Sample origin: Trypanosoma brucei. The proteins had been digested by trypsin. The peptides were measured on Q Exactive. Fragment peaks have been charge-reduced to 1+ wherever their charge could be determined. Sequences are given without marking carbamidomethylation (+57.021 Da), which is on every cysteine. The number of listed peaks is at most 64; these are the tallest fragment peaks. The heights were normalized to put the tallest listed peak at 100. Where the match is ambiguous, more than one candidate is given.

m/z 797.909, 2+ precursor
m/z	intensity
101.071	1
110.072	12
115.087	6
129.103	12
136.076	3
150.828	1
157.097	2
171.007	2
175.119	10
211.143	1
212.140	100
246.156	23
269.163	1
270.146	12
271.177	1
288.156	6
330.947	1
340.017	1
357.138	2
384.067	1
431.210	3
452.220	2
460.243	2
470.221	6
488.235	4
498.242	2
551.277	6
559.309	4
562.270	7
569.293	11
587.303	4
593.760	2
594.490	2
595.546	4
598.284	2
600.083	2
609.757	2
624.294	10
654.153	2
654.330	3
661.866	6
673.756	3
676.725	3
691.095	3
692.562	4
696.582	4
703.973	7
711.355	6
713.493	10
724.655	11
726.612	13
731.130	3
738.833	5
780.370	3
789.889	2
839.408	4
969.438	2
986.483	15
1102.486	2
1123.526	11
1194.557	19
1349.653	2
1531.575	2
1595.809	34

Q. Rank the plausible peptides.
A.
  TSVIAHFQNVHDAR (secure)

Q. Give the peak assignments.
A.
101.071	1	immonium Q
110.072	12	immonium H
115.087	6	n/a
129.103	12	n/a
136.076	3	n/a
150.828	1	n/a
157.097	2	n/a
171.007	2	n/a
175.119	10	y1
211.143	1	n/a
212.140	100	n/a
246.156	23	y2
269.163	1	n/a
270.146	12	b3-H2O
271.177	1	n/a
288.156	6	b3
330.947	1	n/a
340.017	1	n/a
357.138	2	n/a
384.067	1	n/a
431.210	3	n/a
452.220	2	n/a
460.243	2	n/a
470.221	6	n/a
488.235	4	n/a
498.242	2	y4
551.277	6	n/a
559.309	4	n/a
562.270	7	y9(2+)
569.293	11	n/a
587.303	4	n/a
593.760	2	n/a
594.490	2	n/a
595.546	4	n/a
598.284	2	n/a
600.083	2	n/a
609.757	2	n/a
624.294	10	n/a
654.153	2	n/a
654.330	3	y11(2+)
661.866	6	n/a
673.756	3	n/a
676.725	3	n/a
691.095	3	n/a
692.562	4	n/a
696.582	4	n/a
703.973	7	n/a
711.355	6	y6
713.493	10	n/a
724.655	11	n/a
726.612	13	n/a
731.130	3	n/a
738.833	5	n/a
780.370	3	n/a
789.889	2	n/a
839.408	4	y7
969.438	2	y8-NH3
986.483	15	y8
1102.486	2	n/a
1123.526	11	y9
1194.557	19	y10
1349.653	2	b12
1531.575	2	n/a
1595.809	34	n/a